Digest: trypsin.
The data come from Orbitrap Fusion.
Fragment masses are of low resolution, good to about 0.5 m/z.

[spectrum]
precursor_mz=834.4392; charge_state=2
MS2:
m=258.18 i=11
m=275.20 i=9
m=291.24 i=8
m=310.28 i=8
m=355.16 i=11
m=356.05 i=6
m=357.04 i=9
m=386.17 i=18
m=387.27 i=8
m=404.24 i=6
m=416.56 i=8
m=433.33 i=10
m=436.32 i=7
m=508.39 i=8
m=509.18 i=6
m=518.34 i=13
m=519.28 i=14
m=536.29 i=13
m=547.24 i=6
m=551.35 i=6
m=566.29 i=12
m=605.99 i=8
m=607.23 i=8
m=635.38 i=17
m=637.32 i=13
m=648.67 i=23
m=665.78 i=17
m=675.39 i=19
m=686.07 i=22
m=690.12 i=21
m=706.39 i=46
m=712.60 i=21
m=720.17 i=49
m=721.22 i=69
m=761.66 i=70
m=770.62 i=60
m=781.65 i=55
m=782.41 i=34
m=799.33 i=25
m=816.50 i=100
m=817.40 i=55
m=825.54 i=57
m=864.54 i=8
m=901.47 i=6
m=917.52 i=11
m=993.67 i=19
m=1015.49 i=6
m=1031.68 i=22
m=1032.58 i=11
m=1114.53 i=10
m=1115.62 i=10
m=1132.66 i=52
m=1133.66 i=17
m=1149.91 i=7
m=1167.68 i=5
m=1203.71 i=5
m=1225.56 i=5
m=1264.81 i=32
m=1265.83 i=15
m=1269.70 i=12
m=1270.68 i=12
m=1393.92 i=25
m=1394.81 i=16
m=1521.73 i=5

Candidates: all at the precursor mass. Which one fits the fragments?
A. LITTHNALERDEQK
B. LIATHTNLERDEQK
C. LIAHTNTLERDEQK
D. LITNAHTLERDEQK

LIATHTNLERDEQK, listed as B. b and y ions that find a matching peak: 15 for A, 21 for B, 17 for C and 13 for D.

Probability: 0.99
Peak identities:
761.66: b13++
825.54: parent-H2O++
1132.66: y9
1264.81: b11
1393.92: b12
1031.68: y8
686.07: y11++
712.60: y12-H2O++
675.39: y5
993.67: b9
1133.66: y9 M+1
635.38: y10++
1394.81: b12 M+1
1265.83: b11 M+1
519.28: y4
518.34: b5-H2O
536.29: b5
1269.70: y10
1270.68: y10 M+1
917.52: y7
258.18: y2-NH3
1032.58: y8 M+1
275.20: y2
864.54: b8
508.39: a5
1149.91: b10
404.24: y3